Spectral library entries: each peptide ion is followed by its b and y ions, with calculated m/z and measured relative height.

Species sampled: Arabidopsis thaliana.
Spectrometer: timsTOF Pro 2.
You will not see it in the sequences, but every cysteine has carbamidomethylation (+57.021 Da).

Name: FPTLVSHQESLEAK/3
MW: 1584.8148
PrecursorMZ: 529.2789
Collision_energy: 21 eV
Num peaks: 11
218.150 84 y2
391.713 52 b7^2+
460.277 25 y4
520.264 59 b9^2+
547.309 22 y5
564.288 29 y10^2+
620.830 71 y11^2+
671.354 100 y12^2+
719.880 67 y13^2+
720.362 22 b13^2+
1028.501 33 y9

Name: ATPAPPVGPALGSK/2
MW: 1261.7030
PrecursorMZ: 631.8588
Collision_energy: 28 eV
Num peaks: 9
270.145 59 b3
341.182 100 b4
438.235 70 b5
572.340 99 y6
629.362 93 y7
825.483 44 y9
922.536 86 y10
972.551 32 b11
993.573 39 y11

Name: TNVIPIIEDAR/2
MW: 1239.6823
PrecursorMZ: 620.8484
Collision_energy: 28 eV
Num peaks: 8
216.098 33 b2
315.166 59 b3
428.250 23 b4
490.226 15 y4
603.310 25 y5
813.446 100 y7
926.531 19 y8
1025.599 27 y9

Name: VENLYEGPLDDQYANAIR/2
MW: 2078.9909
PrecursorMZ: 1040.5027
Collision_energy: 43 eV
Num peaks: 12
343.161 100 b3
359.240 94 y3
456.245 74 b4
544.320 95 y5
619.309 74 b5
707.383 41 y6
748.351 46 b6
805.373 32 b7
950.469 58 y8
1015.509 29 b9
1332.654 7 y12
1624.760 81 y14

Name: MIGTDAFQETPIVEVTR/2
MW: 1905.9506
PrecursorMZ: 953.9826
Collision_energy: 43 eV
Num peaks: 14
302.153 60 b3
375.235 57 y3
518.228 19 b5
603.346 50 y5
736.333 17 b7
813.483 28 y7
864.392 33 b8
914.531 36 y8
993.435 41 b9
1043.573 28 y9
1094.482 35 b10
1171.632 100 y10
1318.700 37 y11
1504.764 27 y13

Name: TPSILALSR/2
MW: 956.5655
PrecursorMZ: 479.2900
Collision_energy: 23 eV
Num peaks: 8
262.151 66 y2
446.272 47 y4
512.308 100 b5
559.356 62 y5
672.440 41 y6
696.429 30 b7
759.472 65 y7
856.525 55 y8

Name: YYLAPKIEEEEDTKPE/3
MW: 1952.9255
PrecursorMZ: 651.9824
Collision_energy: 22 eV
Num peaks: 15
327.134 64 b2
359.666 32 y6^2+
440.218 73 b3
474.256 32 y4
511.255 30 b4
553.230 100 y9^2+
589.283 41 y5
608.308 33 b5
683.332 56 b11^2+
718.325 33 y6
722.346 40 y12^2+
757.865 60 y13^2+
814.407 34 y14^2+
895.938 66 y15^2+
1218.537 59 y10

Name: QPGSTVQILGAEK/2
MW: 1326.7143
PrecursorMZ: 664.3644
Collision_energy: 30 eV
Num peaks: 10
276.155 84 y2
404.214 69 y4
517.298 52 y5
630.382 100 y6
758.441 57 y7
811.431 49 b8
857.509 61 y8
958.557 69 y9
1045.589 87 y10
1102.610 69 y11

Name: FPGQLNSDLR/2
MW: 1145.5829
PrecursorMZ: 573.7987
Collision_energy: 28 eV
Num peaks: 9
288.203 92 y2
302.150 85 b3
490.262 52 y4
543.293 53 b5
604.305 89 y5
717.389 100 y6
845.448 73 y7
902.469 43 y8
999.522 53 y9

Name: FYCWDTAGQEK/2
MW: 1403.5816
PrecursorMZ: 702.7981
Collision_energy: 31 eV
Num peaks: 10
311.139 28 b2
461.235 73 y4
471.170 100 b3
532.273 91 y5
633.320 61 y6
748.347 26 y7
772.276 32 b5
934.427 25 y8
944.361 23 b7
1094.457 41 y9

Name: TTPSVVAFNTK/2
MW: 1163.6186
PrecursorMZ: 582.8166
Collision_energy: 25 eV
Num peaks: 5
580.309 96 y5
679.377 83 y6
778.446 100 y7
865.478 21 y8
962.531 62 y9

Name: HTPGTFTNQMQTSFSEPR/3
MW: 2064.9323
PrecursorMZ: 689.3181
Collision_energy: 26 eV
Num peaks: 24
272.172 50 y2
412.201 79 y7^2+
428.701 94 b8^2+
476.230 49 y8^2+
488.246 70 y4
492.730 75 b9^2+
541.750 61 y9^2+
558.251 74 b10^2+
622.280 72 b11^2+
635.315 32 y5
641.304 49 b6
662.801 100 y11^2+
672.804 73 b12^2+
722.347 39 y6
742.352 45 b7
823.394 36 y7
833.370 66 b15^2+
856.395 41 b8
951.453 73 y8
984.453 74 b9
1082.494 69 y9
1115.494 51 b10
1210.552 27 y10
1243.552 31 b11

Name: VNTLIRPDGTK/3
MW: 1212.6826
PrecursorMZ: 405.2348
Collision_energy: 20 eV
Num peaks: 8
337.185 85 y6^2+
393.727 100 y7^2+
450.269 88 y8^2+
500.793 92 y9^2+
557.814 64 y10^2+
673.363 64 y6
786.447 95 y7
899.531 36 y8

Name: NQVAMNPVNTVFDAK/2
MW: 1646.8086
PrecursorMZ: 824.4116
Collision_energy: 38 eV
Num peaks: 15
243.109 100 b2
342.177 55 b3
413.214 66 b4
480.245 53 y4
544.255 38 b5
579.314 40 y5
658.298 52 b6
680.361 58 y6
794.404 30 y7
893.473 10 y8
990.525 44 y9
1104.568 48 y10
1235.609 29 y11
1306.646 29 y12
1405.714 27 y13